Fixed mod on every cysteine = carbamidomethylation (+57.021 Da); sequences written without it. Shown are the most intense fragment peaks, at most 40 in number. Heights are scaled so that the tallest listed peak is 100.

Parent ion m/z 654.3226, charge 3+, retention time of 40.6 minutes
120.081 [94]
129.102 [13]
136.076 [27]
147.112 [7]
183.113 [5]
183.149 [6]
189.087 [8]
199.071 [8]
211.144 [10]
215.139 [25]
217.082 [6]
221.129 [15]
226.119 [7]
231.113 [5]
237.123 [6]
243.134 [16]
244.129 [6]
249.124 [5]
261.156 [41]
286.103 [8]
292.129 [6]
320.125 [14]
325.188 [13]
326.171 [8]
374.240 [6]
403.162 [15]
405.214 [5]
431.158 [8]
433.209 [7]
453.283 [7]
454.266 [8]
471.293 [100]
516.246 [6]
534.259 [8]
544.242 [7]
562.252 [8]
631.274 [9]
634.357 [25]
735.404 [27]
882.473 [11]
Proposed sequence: IEN(+0.98)GFLSESTFTYPLNK (probable, 95%)
Elemental formula: C90H133N19O30
Calculated monoisotopic mass: 1959.9466 Da
Mass error: -0.3 ppm
Explained intensity: 87%
Cleavages seen: 9 of 16
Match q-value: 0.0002
Peak annotations:
mz,ion
120.081,immonium F
129.102,y_1-H2O
136.076,immonium Y
147.112,y_1
183.149,PL-CO internal
189.087,ST internal
199.071,SE-H2O internal
211.144,PL internal
215.139,a_2
217.082,SE internal
221.129,TF-CO internal
231.113,TF-H2O internal
243.134,b_2
244.129,y_2-NH3
249.124,TF internal
261.156,y_2
320.125,N(+0.98)GF internal
325.188,PLN internal
374.240,y_3
405.214,GFLS internal
433.209,N(+0.98)GFL internal
453.283,y_4-H2O
454.266,y_4-NH3
471.293,y_4
534.259,a_5
544.242,b_5-H2O
562.252,b_5
634.357,y_5
735.404,y_6
882.473,y_7

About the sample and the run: Digestion: trypsin. Recorded on Q Exactive.